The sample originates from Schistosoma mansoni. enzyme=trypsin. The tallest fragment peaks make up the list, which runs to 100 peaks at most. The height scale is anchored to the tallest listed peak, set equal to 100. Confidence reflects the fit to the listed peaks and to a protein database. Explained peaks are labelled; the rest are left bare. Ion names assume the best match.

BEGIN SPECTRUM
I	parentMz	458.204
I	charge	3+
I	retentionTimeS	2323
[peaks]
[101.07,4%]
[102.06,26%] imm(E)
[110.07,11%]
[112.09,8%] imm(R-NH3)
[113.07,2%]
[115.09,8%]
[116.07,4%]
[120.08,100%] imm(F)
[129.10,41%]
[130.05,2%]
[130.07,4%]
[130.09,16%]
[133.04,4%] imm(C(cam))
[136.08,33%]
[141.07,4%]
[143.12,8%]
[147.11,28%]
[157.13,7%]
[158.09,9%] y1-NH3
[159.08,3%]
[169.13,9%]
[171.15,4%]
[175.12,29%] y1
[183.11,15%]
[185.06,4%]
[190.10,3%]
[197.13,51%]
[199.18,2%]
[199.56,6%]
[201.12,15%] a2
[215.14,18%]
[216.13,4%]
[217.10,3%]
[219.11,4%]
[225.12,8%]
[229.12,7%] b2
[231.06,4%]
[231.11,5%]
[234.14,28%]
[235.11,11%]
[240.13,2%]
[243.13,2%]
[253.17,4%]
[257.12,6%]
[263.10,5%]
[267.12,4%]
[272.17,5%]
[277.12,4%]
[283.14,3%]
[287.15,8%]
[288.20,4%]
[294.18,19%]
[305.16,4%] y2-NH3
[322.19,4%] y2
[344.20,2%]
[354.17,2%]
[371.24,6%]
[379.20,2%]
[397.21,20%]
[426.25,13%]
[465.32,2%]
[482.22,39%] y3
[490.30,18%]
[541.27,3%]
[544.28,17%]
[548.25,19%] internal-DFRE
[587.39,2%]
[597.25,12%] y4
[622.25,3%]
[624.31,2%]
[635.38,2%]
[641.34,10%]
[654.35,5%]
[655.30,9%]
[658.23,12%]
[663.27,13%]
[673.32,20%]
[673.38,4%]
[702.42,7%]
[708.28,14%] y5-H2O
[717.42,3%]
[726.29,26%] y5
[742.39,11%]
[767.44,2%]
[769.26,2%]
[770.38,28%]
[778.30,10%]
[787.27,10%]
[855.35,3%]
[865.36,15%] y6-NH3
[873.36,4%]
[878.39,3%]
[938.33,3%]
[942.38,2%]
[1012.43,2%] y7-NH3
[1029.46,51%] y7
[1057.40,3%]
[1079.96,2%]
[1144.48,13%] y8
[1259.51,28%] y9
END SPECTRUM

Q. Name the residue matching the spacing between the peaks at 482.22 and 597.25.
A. The gap equals 115.03 and corresponds to aspartate (D), which has a residue mass of 115.03.

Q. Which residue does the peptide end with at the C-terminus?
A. R (arginine).

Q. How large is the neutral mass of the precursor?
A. M = (m/z − 1.00728) × 3 = 1371.590 Da.

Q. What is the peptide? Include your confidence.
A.
#1 LDDFREDC(cam)FR (99%)

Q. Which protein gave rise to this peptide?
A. Venom allergen-like (VAL) 11 protein (G4VC56), residues 4 to 13 (shared; other genes: 2).

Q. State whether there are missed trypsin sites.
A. Uncut after R5; total 1.